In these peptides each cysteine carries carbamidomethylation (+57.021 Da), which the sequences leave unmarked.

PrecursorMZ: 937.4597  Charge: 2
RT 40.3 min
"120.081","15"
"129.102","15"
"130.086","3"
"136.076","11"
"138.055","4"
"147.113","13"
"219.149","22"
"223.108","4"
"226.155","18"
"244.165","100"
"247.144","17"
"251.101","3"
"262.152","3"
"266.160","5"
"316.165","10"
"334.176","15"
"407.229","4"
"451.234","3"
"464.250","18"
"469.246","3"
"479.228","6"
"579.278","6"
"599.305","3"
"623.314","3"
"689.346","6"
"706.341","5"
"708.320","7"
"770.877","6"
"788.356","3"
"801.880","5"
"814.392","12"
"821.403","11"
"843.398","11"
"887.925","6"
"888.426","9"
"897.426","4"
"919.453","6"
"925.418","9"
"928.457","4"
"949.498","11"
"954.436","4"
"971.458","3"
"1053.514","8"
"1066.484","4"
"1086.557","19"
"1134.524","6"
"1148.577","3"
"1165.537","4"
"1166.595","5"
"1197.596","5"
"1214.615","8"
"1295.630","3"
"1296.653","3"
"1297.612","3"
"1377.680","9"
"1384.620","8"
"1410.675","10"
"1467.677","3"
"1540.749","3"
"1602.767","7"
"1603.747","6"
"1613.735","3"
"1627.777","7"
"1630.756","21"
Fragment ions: imm(F) at 120.081 | y1-H2O at 129.102 | y1-NH3 at 130.086 | imm(Y) at 136.076 | y1 at 147.113 | a2 at 219.149 | int(SY-CO) at 223.108 | y2-H2O at 226.155 | y2 at 244.165 | b2 at 247.144 | int(SY) at 251.101 | int(HK) at 266.160 | b3-H2O at 316.165 | b3 at 334.176 | y3 at 407.229 | y4 at 464.250 | b4-H2O at 479.228 | y5 at 579.278 | y11²⁺ at 689.346 | y6 at 708.320 | y12²⁺ at 770.877 | b6 at 788.356 | y13²⁺ at 814.392 | y7 at 821.403 | y14²⁺ at 887.925 | y14²⁺ 13C at 888.426 | a7 at 897.426 | b7 at 925.418 | precursor-H2O²⁺ at 928.457 | y8 at 949.498 | b8 at 1053.514 | y9 at 1086.557 | b9 at 1166.595 | y10-NH3 at 1197.596 | y10 at 1214.615 | b10 at 1295.630 | y11 at 1377.680 | b11 at 1410.675 | b12 at 1467.677 | y12 at 1540.749 | a13 at 1602.767 | b13-NH3 at 1613.735 | y13 at 1627.777 | b13 at 1630.756
Possible identities:
- VFSYYQHKLEDGYPK - confident
Modified residues: none | Theoretical neutral mass: 1872.9046 Da | Error: +0.1 ppm | Intensity explained: 85% | Bonds covered: 14 of 14 | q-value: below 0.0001 | Neutral mass: 1872.905 Da | Residues whose order the peaks leave open: none

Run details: organism=Dicentrarchus labrax. Experimental condition: material: blood serum. Digestion: trypsin. Data acquired on Orbitrap Exploris 480.